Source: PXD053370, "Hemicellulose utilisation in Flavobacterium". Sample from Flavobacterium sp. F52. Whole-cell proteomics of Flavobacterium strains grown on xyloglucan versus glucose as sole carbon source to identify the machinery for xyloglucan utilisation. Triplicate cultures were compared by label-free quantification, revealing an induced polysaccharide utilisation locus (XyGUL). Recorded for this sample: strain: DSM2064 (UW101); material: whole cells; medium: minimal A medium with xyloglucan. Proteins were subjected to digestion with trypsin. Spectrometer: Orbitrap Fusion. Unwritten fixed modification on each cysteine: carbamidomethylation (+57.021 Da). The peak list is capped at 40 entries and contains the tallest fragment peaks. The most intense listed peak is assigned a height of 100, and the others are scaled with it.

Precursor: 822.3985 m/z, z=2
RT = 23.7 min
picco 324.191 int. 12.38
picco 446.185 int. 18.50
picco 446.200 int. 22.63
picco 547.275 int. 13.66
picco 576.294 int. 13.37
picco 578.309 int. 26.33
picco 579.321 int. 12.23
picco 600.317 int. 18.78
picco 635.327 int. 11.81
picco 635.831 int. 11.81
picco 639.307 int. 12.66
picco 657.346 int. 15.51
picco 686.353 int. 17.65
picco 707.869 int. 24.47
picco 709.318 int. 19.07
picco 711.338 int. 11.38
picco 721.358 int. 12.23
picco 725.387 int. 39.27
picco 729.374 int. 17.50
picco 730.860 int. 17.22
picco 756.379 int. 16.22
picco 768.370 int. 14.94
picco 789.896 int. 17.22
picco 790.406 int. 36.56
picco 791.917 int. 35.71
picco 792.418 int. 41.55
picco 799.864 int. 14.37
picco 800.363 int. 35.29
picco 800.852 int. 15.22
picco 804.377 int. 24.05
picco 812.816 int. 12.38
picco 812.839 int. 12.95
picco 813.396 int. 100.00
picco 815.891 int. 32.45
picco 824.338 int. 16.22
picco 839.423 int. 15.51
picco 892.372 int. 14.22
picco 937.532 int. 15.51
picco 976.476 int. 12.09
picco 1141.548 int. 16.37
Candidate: DASTANM(ox)LVFSTDKK (very likely)
Chemical formula: C69H114N18O26S; Theoretical neutral mass: 1642.7872 Da; Bond coverage: 6 of 14
Labelled peaks:
picco 324.191 int. 12.38 ?
picco 446.185 int. 18.50 b5
picco 446.200 int. 22.63 ?
picco 547.275 int. 13.66 ?
picco 576.294 int. 13.37 ?
picco 578.309 int. 26.33 y5
picco 579.321 int. 12.23 ?
picco 600.317 int. 18.78 ?
picco 635.327 int. 11.81 y11++
picco 635.831 int. 11.81 y11++ iso1
picco 639.307 int. 12.66 ?
picco 657.346 int. 15.51 ?
picco 686.353 int. 17.65 ?
picco 707.869 int. 24.47 ?
picco 709.318 int. 19.07 ?
picco 711.338 int. 11.38 ?
picco 721.358 int. 12.23 ?
picco 725.387 int. 39.27 y6
picco 729.374 int. 17.50 y13++
picco 730.860 int. 17.22 ?
picco 756.379 int. 16.22 y14-NH3++
picco 768.370 int. 14.94 ?
picco 789.896 int. 17.22 ?
picco 790.406 int. 36.56 ?
picco 791.917 int. 35.71 ?
picco 792.418 int. 41.55 ?
picco 799.864 int. 14.37 ?
picco 800.363 int. 35.29 ?
picco 800.852 int. 15.22 ?
picco 804.377 int. 24.05 ?
picco 812.816 int. 12.38 ?
picco 812.839 int. 12.95 ?
picco 813.396 int. 100.00 precursor-H2O++
picco 815.891 int. 32.45 ?
picco 824.338 int. 16.22 ?
picco 839.423 int. 15.51 ?
picco 892.372 int. 14.22 ?
picco 937.532 int. 15.51 y8
picco 976.476 int. 12.09 ?
picco 1141.548 int. 16.37 ?